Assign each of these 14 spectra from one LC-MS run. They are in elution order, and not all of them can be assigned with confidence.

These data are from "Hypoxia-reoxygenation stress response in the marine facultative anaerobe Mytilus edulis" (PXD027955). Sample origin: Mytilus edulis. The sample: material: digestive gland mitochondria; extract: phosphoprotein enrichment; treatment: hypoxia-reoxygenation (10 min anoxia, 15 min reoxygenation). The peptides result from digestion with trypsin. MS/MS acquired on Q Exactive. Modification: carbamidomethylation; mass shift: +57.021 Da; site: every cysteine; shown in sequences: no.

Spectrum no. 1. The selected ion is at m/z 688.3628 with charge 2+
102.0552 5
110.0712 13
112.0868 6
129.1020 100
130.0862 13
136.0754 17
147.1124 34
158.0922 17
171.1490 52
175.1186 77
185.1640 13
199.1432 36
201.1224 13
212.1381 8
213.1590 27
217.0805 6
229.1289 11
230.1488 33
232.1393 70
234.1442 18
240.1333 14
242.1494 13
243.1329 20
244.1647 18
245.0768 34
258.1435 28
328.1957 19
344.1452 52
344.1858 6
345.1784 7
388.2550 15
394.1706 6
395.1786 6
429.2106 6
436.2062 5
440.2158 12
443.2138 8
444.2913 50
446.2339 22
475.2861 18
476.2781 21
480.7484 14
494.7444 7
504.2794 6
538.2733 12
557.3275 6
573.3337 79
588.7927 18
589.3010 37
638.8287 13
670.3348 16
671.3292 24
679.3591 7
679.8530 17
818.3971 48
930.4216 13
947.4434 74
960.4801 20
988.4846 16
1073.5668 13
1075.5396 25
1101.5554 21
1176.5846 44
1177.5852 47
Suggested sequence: VVTKEEGQELSR selected as M+1 (confidence 0.99)
Source protein: RRAS2 (MEDL_10240, A0A8S3QG56)
Residues: 135-146
Residues the ladder does not order: G7-Q8, E9-S11
Interpreted peaks:
- imm(E), 102.0552
- imm(R-NH3), 112.0868
- y1-NH3, 158.0922
- a2, 171.1490
- y1, 175.1186
- b2, 199.1432
- y6^2+, 345.1784
- y4, 504.2794
- y9^2+, 538.2733
- b5, 557.3275
- y10^2+, 588.7927
- precursor-NH3^2+, 679.3591
- y7, 818.3971
- y8-NH3, 930.4216
- y8, 947.4434
- y9, 1075.5396
- y10, 1176.5846
- y10 isotope, 1177.5852

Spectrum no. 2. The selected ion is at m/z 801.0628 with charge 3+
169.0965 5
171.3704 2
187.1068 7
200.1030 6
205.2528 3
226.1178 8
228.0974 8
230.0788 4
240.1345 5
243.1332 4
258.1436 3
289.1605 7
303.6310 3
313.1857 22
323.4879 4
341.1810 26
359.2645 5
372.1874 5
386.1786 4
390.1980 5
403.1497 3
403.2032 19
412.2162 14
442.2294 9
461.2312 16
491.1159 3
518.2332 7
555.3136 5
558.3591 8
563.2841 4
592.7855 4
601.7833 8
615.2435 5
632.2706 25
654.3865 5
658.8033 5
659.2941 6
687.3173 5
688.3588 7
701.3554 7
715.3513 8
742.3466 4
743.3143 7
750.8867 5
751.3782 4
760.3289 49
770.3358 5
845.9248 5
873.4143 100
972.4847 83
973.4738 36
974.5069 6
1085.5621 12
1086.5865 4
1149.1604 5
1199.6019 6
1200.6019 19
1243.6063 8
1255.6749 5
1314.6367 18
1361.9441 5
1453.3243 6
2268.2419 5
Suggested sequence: VSAEDKGTGNKN[+0.9840]NIVIQNDNNR (confidence 0.85); VSAEDKGTGNKNN[+0.9840]IVIQNDNNR (confidence 0.05)
Source protein: HSPA5 (MEDL_40066, A0A8S3T5E1)
Residues: 528-549
Residues the ladder does not order: V1-S2, E4-K11, N21-R22
Interpreted peaks for the first candidate:
- b2-H2O, 169.0965
- b2, 187.1068
- b3-H2O, 240.1345
- b3, 258.1436
- y2, 289.1605
- y3-NH3, 386.1786
- y3, 403.2032
- internal N[+0.9840]NIV, 442.2294
- y4, 518.2332
- b12^2+, 601.7833
- y5-NH3, 615.2435
- y5, 632.2706
- b13^2+, 658.8033
- b14^2+, 715.3513
- y6, 760.3289
- y7, 873.4143
- y8, 972.4847
- y9, 1085.5621
- y10, 1199.6019
- y11, 1314.6367

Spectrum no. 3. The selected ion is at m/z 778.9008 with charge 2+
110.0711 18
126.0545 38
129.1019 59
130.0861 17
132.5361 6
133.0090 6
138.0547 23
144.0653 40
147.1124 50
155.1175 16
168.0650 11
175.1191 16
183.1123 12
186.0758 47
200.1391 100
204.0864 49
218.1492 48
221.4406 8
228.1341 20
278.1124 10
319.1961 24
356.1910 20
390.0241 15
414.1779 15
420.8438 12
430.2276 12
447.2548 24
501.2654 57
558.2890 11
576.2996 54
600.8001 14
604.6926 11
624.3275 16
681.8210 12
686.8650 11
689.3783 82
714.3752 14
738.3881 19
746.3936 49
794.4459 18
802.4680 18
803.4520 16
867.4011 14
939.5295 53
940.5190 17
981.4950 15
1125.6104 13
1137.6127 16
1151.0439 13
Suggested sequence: NLQNM[+15.9949]HLIEQTAK selected as M+1 (confidence 0.99)
Source protein: RP-S2 (MEDL_49016, A0A8S3TYX1)
Residues: 160-172
Residues the ladder does not order: N1-L2, N4-M5
Interpreted peaks:
- imm(H), 110.0711
- y1-H2O, 129.1019
- y1-NH3, 130.0861
- y1, 147.1124
- a2, 200.1391
- y2, 218.1492
- b2, 228.1341
- y3, 319.1961
- b3, 356.1910
- y4-NH3, 430.2276
- y4, 447.2548
- y5-H2O, 558.2890
- y5, 576.2996
- y10^2+, 600.8001
- y6, 689.3783
- precursor-CH4SO^2+, 746.3936
- y7, 802.4680
- b7, 867.4011
- y8, 939.5295

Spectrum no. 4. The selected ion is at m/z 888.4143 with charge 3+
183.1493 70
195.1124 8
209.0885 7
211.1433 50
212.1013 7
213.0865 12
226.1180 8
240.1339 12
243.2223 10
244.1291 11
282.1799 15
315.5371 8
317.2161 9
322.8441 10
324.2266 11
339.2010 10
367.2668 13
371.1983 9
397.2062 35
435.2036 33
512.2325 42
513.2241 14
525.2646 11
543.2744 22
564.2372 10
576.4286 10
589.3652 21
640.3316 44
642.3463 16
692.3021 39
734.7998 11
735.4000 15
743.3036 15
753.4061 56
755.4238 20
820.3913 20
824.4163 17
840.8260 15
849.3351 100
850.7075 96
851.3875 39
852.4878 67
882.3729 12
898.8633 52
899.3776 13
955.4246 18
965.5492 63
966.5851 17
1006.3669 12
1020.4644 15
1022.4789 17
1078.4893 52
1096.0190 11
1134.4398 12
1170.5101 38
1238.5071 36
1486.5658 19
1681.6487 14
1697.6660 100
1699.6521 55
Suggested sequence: IPLADDKLVPDSCCGSNKQECQK selected as M+1 (confidence 0.99)
Source protein: Tetraspanin (MEDL_59649, A0A8S3UZA6)
Residues: 168-190
Residues the ladder does not order: I1-P2, A4-K7, P10-D11, S12-C13, G15-N17, C21-K23
Interpreted peaks:
- a2, 183.1493
- b2, 211.1433
- internal PD, 213.0865
- internal DK, 244.1291
- internal PLA, 282.1799
- b3, 324.2266
- internal PLAD, 397.2062
- y3, 435.2036
- internal PLADD, 512.2325
- y4, 564.2372
- internal PLADDK, 640.3316
- y5, 692.3021
- b7-H2O, 735.4000
- y12^2+, 743.3036
- b7, 753.4061
- y6, 820.3913
- y14-NH3^2+, 840.8260
- y14^2+, 849.3351
- y15^2+, 898.8633
- y16^2+, 955.4246
- b9, 965.5492
- y9, 1078.4893
- y10, 1238.5071
- y14, 1697.6660

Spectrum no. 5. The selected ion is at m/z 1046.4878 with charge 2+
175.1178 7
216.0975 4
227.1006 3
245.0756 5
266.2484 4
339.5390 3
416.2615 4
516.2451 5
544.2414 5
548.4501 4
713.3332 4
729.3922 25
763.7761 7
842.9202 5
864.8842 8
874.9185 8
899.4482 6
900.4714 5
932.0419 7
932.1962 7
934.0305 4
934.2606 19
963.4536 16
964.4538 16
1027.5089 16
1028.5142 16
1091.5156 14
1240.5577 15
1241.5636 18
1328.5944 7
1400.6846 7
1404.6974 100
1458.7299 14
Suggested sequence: EDVPEGPYIQSM[+15.9949]PSEQIR selected as M+1 (confidence 0.90)
Residues the ladder does not order: E1-D2, V3-I9, S11-M12, P13-E15, Q16-I17
Interpreted peaks:
- y1, 175.1178
- b2, 245.0756
- y3, 416.2615
- y6, 729.3922
- y8, 963.4536
- y8 isotope, 964.4538
- y9-CH4SO, 1027.5089
- y9-CH4SO isotope, 1028.5142
- y9, 1091.5156

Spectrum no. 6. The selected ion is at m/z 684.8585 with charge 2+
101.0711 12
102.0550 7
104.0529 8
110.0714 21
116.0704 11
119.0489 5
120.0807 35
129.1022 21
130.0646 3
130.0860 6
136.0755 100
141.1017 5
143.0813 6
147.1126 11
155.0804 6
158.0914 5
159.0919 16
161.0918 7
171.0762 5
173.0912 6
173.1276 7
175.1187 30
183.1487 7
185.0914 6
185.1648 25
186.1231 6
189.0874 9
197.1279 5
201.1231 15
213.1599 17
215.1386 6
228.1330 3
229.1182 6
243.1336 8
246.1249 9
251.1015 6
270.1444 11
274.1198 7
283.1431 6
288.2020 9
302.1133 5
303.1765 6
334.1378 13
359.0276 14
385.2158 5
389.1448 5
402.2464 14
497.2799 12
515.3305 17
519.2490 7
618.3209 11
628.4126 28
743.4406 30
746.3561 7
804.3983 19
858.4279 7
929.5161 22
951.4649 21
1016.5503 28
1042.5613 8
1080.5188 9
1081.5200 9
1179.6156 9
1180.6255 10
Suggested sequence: STYSWDIIVQR selected as M+1 (confidence 0.90)
Residues the ladder does not order: S1-T2
Interpreted peaks:
- imm(Q), 101.0711
- imm(Y), 136.0755
- y1-NH3, 158.0914
- imm(W), 159.0919
- a2, 161.0918
- b2-H2O, 171.0762
- y1, 175.1187
- internal IV-CO, 185.1648
- b2, 189.0874
- internal DI-CO, 201.1231
- internal IV, 213.1599
- internal VQ, 228.1330
- internal DI, 229.1182
- internal SW-CO, 246.1249
- internal YS, 251.1015
- internal SW, 274.1198
- internal WD, 302.1133
- y2, 303.1765
- b3-H2O, 334.1378
- y3-NH3, 385.2158
- internal SWD, 389.1448
- y3, 402.2464
- y4, 515.3305
- y5, 628.4126
- y6, 743.4406
- y7, 929.5161
- y8, 1016.5503
- y9, 1179.6156
- y9 isotope, 1180.6255

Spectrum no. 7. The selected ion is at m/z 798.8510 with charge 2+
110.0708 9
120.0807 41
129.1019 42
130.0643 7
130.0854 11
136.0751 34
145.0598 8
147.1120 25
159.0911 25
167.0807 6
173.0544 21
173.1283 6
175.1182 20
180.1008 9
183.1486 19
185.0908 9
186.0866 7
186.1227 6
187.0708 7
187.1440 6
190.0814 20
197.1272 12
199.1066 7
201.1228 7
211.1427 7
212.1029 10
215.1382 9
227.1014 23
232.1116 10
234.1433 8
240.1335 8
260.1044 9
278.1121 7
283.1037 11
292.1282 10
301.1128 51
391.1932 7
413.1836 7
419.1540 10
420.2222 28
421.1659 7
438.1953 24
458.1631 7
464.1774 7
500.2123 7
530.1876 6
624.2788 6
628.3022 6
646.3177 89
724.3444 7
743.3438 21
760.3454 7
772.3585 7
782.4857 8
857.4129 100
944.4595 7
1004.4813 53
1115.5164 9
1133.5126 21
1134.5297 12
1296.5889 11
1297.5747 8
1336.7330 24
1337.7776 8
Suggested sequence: N[+0.9840]GQYEFPNPEWSK (confidence 0.98)
Residues the ladder does not order: N1-G2, P7-N8, P9-E10
Interpreted peaks:
- imm(F), 120.0807
- y1-H2O, 129.1019
- y1-NH3, 130.0854
- imm(Y), 136.0751
- a2, 145.0598
- y1, 147.1120
- imm(W), 159.0911
- b2, 173.0544
- internal GQ, 186.0866
- internal PE-CO, 199.1066
- internal PN, 212.1029
- internal PE, 227.1014
- y2, 234.1433
- b3-H2O, 283.1037
- internal QY, 292.1282
- b3, 301.1128
- y3, 420.2222
- internal PNPE, 438.1953
- b4, 464.1774
- internal PEWS, 500.2123
- internal PNPEW, 624.2788
- y5-H2O, 628.3022
- y5, 646.3177
- y7, 857.4129
- y8, 1004.4813
- y9-H2O, 1115.5164
- y9, 1133.5126
- y10, 1296.5889

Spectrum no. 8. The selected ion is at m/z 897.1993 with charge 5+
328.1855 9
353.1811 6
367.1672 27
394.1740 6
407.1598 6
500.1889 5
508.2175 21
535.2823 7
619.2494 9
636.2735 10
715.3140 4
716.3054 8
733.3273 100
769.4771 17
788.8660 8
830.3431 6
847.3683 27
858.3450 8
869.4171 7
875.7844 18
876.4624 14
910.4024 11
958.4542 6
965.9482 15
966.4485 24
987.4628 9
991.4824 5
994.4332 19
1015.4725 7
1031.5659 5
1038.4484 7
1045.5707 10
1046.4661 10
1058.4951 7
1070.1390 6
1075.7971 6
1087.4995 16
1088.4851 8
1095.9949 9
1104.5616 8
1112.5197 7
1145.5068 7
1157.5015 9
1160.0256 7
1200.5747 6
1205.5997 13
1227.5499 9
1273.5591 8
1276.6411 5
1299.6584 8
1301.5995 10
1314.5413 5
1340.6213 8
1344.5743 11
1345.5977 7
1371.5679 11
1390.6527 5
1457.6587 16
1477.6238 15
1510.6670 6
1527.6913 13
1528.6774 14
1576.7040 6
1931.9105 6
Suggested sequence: VLDSSYDFDDDKTDGYKDFYQQGHIPSSVYFNPQNCSK selected as M+2 (confidence 0.65); VLDSSYDFDDDKTDGYKDFYQ[+0.9840]QGHIPSSVYFNPQNCSK selected as M+1 (confidence 0.10); VLDSSYDFDDDKTDGYKDFYQQ[+0.9840]GHIPSSVYFNPQNCSK selected as M+1 (confidence 0.10)
Source protein: TST (MEDL_46902, A0A8S3TKD5)
Residues: 34-71
Interpreted peaks for the first candidate:
- b3, 328.1855
- y6^2+, 367.1672
- y3, 394.1740
- internal PQNC, 500.1889
- y4, 508.2175
- y5-NH3, 619.2494
- y5, 636.2735
- y6-H2O, 715.3140
- y6-NH3, 716.3054
- y6, 733.3273
- y7-NH3, 830.3431
- y7, 847.3683
- y8, 994.4332
- b27^3+, 1046.4661
- y9, 1157.5015
- b22-H2O^2+, 1314.5413
- y13-NH3, 1510.6670
- y13, 1527.6913

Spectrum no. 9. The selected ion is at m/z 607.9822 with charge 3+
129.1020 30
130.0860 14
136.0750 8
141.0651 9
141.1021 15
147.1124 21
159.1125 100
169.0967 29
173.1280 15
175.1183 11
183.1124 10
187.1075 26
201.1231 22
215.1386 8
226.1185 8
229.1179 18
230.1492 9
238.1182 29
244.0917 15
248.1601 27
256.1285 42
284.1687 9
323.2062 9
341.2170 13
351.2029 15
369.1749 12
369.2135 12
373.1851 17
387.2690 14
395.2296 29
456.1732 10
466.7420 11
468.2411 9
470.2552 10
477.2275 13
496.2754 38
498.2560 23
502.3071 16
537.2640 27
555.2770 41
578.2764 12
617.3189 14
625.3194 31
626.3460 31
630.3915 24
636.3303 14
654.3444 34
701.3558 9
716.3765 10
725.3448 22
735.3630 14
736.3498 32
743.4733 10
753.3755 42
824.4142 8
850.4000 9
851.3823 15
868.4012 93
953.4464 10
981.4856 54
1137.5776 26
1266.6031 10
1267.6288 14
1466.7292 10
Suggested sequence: SVPASLEGVLDQETFTK selected as M+1 (confidence 0.99)
Residues the ladder does not order: S1-V2, P3-A4, S5-E7, G8-V9
Interpreted peaks:
- y1-H2O, 129.1020
- y1-NH3, 130.0860
- y1, 147.1124
- a2, 159.1125
- b2-H2O, 169.0967
- internal SL-CO, 173.1280
- internal SL-H2O, 183.1124
- b2, 187.1075
- internal SL, 201.1231
- internal LD, 229.1179
- y2-H2O, 230.1492
- internal PAS-H2O, 238.1182
- internal DQ, 244.0917
- y2, 248.1601
- internal PAS, 256.1285
- internal PASL, 369.2135
- y3, 395.2296
- y4, 496.2754
- internal PASLE, 498.2560
- internal PASLEG, 555.2770
- y5, 625.3194
- y6-H2O, 735.3630
- y6-NH3, 736.3498
- y6, 753.3755
- y7-H2O, 850.4000
- y7-NH3, 851.3823
- y7, 868.4012
- y8, 981.4856
- y10, 1137.5776
- y13, 1466.7292

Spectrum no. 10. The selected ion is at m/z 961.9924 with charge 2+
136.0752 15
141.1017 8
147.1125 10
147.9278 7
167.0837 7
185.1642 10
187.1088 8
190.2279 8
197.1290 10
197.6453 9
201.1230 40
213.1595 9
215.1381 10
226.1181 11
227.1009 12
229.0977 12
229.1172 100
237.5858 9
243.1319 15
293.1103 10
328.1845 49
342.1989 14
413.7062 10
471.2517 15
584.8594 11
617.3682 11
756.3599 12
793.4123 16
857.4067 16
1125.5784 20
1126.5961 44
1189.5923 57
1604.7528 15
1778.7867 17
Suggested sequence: VEVLEYPELGM[+15.9949]EAIWK selected as M+1 (confidence 0.40)
Interpreted peaks:
- imm(Y), 136.0752
- y1, 147.1125
- internal VL-CO, 185.1642
- a2, 201.1230
- internal VL, 213.1595
- internal LE-CO, 215.1381
- internal PE, 227.1009
- b2, 229.1172
- internal LE, 243.1319
- b3, 328.1845
- y10, 1189.5923

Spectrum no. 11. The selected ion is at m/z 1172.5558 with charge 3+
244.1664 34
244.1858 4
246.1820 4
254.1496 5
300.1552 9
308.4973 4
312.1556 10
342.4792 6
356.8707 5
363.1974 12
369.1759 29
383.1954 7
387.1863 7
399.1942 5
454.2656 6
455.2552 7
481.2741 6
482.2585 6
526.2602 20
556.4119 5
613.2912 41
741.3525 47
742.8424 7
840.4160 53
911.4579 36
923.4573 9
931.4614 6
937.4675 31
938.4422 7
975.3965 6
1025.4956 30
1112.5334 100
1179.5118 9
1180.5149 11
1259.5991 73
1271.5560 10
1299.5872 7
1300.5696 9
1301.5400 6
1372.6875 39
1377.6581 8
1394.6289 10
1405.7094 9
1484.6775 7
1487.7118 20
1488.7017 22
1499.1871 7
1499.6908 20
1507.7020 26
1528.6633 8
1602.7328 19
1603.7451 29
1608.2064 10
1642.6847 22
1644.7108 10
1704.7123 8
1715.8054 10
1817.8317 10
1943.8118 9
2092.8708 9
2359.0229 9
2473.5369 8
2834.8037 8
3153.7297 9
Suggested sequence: AVESLGGLSTQLHECDTLDDLFSNAVQSYSTR selected as M+2 (confidence 0.95)
Source protein: long-chain-fatty-acid--CoA ligase (MEDL_7214, A0A8S3Q9C2)
Residues: 58-89
Residues the ladder does not order: A1-E3, G6-L12, H13-T17, S30-R32
Interpreted peaks:
- b3, 300.1552
- y3, 363.1974
- b4-H2O, 369.1759
- b4, 387.1863
- b5-H2O, 482.2585
- y4, 526.2602
- y5, 613.2912
- y6, 741.3525
- y7, 840.4160
- y8, 911.4579
- y9, 1025.4956
- y10, 1112.5334
- y20^2+, 1179.5118
- y11, 1259.5991
- y12, 1372.6875
- b14-NH3, 1405.7094
- y13, 1487.7118
- y27-NH3^2+, 1499.1871
- y27-NH3^2+ isotope, 1499.6908
- y27^2+, 1507.7020
- y14, 1602.7328
- y14 isotope, 1603.7451
- y15, 1715.8054

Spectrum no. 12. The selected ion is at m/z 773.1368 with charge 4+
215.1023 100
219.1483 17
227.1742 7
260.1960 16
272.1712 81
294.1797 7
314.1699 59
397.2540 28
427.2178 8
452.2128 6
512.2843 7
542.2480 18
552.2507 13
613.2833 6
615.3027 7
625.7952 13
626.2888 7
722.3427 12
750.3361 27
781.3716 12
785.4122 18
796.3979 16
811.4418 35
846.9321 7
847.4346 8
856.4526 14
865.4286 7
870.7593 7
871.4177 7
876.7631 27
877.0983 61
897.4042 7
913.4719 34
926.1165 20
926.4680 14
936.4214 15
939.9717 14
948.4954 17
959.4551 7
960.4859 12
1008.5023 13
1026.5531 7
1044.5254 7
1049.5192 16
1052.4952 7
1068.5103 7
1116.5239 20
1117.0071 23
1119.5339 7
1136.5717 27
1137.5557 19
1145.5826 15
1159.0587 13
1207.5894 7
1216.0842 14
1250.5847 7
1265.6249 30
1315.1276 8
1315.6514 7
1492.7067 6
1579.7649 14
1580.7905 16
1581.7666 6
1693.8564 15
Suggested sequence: DVVFPTIDDAHWLSNIESTHWLDHIK selected as M+1 (confidence 0.99)
Source protein: MTMR1_2 (MEDL_9081, A0A8S3QFX8)
Residues: 224-249
Residues the ladder does not order: D1-V2, P5-I7, D8-A10, S14-I16, S18-T19, W21-L22, I25-K26
Interpreted peaks:
- b2, 215.1023
- y2, 260.1960
- b3, 314.1699
- y3, 397.2540
- internal PTID, 427.2178
- y4, 512.2843
- internal HWLD, 552.2507
- internal PTIDDA, 613.2833
- y6, 811.4418
- y14^2+, 846.9321
- y14^2+ isotope, 847.4346
- y22^3+, 876.7631
- y22^3+ isotope, 877.0983
- y15^2+, 939.9717
- y7, 948.4954
- y16^2+, 1008.5023
- y9, 1136.5717
- y19^2+, 1159.0587
- y10, 1265.6249
- y13, 1579.7649

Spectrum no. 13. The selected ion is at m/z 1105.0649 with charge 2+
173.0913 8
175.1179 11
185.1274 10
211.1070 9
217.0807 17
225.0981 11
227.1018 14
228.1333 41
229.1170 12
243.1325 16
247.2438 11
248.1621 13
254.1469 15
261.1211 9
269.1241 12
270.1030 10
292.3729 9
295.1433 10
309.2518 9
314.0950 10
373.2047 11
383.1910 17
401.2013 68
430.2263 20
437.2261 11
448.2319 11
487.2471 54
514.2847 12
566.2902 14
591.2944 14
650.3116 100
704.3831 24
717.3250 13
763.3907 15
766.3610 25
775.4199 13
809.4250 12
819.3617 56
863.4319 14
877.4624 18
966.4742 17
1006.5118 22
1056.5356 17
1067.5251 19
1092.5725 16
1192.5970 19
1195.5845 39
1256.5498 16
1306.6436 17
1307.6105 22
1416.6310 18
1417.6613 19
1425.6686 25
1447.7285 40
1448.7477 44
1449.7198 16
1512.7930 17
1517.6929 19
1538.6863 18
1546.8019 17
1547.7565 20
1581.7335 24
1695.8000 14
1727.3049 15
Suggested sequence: LNATFDVENLTNLIYGGPEK selected as M+1 (confidence 0.70); LN[+0.9840]ATFDVENLTNLIYGGPEK (confidence 0.15)
Source protein: Acyl-coenzyme A oxidase (MEDL_39219, A0A8S3T6C1)
Residues: 15-34
Interpreted peaks for the first candidate:
- b2-NH3, 211.1070
- b2, 228.1333
- y3, 373.2047
- b4-NH3, 383.1910
- y4, 430.2263
- y5, 487.2471
- y6, 650.3116
- y7, 763.3907
- y13, 1447.7285
- y14, 1546.8019

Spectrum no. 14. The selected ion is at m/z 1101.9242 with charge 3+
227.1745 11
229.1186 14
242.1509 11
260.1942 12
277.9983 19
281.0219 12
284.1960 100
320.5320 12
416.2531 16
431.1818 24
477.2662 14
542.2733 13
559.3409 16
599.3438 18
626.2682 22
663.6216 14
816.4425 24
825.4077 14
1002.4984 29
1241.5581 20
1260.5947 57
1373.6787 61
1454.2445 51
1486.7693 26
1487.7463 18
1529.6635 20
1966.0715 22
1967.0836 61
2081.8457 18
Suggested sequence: IGLLSDINLM[+15.9949]NHPGLVLLLEEGEEQADLLK selected as M+1 (confidence 0.55); IGLLSDIN[+0.9840]LM[+15.9949]NHPGLVLLLEEGEEQADLLK (confidence 0.15); IGLLSDINLM[+15.9949]N[+0.9840]HPGLVLLLEEGEEQADLLK (confidence 0.15)
Source protein: PLS3 (MEDL_23495, A0A8S3RSA0)
Residues: 45-74
Interpreted peaks for the first candidate:
- internal LL, 227.1745
- internal DI, 229.1186
- y2, 260.1942
- b3, 284.1960
- y5, 559.3409
- b6, 599.3438
- y7, 816.4425
- y9, 1002.4984
- y11, 1260.5947
- y12, 1373.6787
- y13, 1486.7693
- y18, 1966.0715
- y18 isotope, 1967.0836